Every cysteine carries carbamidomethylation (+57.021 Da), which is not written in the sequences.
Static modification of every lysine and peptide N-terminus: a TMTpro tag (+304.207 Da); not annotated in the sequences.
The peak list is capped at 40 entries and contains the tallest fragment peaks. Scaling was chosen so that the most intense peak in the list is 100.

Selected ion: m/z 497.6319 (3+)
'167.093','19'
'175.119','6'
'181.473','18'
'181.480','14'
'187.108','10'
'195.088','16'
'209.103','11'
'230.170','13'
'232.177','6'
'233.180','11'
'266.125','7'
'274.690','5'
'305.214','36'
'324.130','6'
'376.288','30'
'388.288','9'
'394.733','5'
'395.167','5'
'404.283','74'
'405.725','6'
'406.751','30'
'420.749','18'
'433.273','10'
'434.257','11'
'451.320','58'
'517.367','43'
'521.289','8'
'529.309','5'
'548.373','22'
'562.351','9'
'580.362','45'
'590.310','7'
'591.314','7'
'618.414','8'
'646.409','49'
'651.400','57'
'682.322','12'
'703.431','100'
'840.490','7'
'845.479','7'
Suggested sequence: VLEGHAEK, probability 0.99
PTMs: only the fixed ones | Molecular formula: C54[13C]14H113N13[15N]4O19 | Theoretical neutral mass: 1489.8750 Da | Bonds covered: 7 of 7 | From protein: Lupus La protein homolog (Ssb, P32067) | Species: Mus musculus | Neutral mass: 1489.874 Da
Fragment annotation: GH-CO internal 167.093, GH internal 195.088, HA internal 209.103, GHA internal 266.125, intact tag 305.214, EGH internal 324.130, a1 376.288, y4++ 394.733, EGHA internal 395.167, b1 404.283, b5++ 420.749, y1 451.320, b2 517.367, y2-H2O 562.351, y2 580.362, a3 618.414, b3 646.409, y3 651.400, b4 703.431, b5 840.490, y5 845.479

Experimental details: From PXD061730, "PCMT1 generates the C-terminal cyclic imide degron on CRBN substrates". Species listed for the study: Homo sapiens and Mus musculus. Sample conditions: run type: fraction series; material: hippocampus; tmt channels: wild type and Crbn knockout mice (4 each); fraction: 4. Digest: trypsin. The instrument was Orbitrap Eclipse, and the fragmentation method was HCD.